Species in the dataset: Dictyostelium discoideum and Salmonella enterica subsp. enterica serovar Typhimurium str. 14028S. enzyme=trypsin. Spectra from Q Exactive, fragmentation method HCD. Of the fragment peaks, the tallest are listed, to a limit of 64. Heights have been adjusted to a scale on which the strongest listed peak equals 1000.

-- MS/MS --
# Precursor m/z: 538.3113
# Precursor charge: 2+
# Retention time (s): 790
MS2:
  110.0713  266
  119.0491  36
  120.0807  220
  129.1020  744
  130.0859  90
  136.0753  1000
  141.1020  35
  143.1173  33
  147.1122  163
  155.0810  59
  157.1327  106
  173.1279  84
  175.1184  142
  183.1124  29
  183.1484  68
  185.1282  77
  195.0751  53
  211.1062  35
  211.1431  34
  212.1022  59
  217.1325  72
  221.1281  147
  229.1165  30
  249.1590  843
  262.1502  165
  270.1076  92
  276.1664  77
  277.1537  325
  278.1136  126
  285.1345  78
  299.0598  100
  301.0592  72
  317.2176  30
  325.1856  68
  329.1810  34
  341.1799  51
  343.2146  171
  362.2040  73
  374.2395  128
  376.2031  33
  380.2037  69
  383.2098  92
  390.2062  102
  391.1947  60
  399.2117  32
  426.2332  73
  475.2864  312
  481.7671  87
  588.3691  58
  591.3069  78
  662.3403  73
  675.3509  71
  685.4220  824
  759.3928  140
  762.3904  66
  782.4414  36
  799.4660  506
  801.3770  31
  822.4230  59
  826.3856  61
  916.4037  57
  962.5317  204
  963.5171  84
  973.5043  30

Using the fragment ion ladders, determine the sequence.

Since the precursor at m/z 538.3113 has charge 2+, its neutral mass is 1074.608 Da.

y series from the C-terminal end, starting value H2O + H+ (19.018):
y1 147.1122: +128.0944 = K
y3 317.2176: +170.1054 = a gap that could be A + V, or G + L/I
y4 374.2395: +57.0219 = G
y5 475.2864: +101.0469 = T
y6 588.3691: +113.0827 = L/I
y7 685.4220: +97.0529 = P
y8 799.4660: +114.0440 = N
y9 962.5317: +163.0657 = Y
MH+ exceeds the last y ion by 113.08, corresponding to L/I

The b series goes from the N-terminus, and its starting value is a proton (1.007):
b2 277.1537: +276.1464 = a gap that could be L/I + Y
b3 391.1947: +114.0410 = N

Together the steps give LYNPLTG<170.1054>K, with each open stretch written as its mass. L = Leu or Ile.

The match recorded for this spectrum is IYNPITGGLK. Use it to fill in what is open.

GL weighs 170.106, for the gap of 170.1054.
The whole peptide comes to 1074.607 Da, against 1074.608 measured.

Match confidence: 99%
Labelled peaks: 129.10: y1-H2O, 130.09: y1-NH3, 136.08: imm(Y), 147.11: y1, 183.15: int. PI-CO, 211.14: int. PI, 212.10: int. NP, 249.16: a2, 277.15: b2, 278.11: int. YN, 317.22: y3, 325.19: int. NPI, 329.18: int. ITGG, 343.21: y7^2, 374.24: y4, 391.19: b3, 426.23: int. NPIT, 475.29: y5, 481.77: y9^2, 588.37: y6, 685.42: y7, 782.44: y8-NH3, 799.47: y8, 962.53: y9